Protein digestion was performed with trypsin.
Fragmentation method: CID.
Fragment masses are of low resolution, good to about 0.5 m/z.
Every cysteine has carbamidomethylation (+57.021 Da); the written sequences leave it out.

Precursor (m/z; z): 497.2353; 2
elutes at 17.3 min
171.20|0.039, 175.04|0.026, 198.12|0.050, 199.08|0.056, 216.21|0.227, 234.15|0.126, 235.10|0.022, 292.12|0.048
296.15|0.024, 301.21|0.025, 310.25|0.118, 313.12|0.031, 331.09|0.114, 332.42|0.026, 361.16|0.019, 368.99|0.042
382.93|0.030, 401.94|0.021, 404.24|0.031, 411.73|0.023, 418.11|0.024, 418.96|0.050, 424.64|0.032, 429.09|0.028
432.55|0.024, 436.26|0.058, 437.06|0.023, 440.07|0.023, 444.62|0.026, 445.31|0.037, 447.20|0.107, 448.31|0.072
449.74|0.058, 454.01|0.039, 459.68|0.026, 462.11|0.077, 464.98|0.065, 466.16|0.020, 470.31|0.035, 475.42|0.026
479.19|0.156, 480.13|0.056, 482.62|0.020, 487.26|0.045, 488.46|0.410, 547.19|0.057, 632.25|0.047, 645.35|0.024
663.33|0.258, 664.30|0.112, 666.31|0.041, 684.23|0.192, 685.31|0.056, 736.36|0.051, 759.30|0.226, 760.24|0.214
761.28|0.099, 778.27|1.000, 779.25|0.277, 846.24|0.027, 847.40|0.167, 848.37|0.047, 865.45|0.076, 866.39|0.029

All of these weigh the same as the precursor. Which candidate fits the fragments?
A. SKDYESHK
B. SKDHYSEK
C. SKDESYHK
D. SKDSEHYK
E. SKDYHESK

Selected: D, SKDSEHYK. Matched b and y ions: 8 for A, 9 for B, 10 for C, 13 for D and 10 for E.

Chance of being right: 99%
Fragment annotation: 198.12 is b2-H2O, 199.08 is b2-NH3, 216.21 is b2, 292.12 is y2-H2O, 310.25 is y2, 313.12 is b3-H2O, 331.09 is b3, 418.11 is b4, 447.20 is y3, 488.46 is precursor-H2O 2+, 547.19 is b5, 645.35 is y5-H2O, 663.33 is y5, 664.30 is y5 isotope, 666.31 is b6-H2O, 684.23 is b6, 685.31 is b6 isotope, 778.27 is y6, 779.25 is y6 isotope, 847.40 is b7, 848.37 is b7 isotope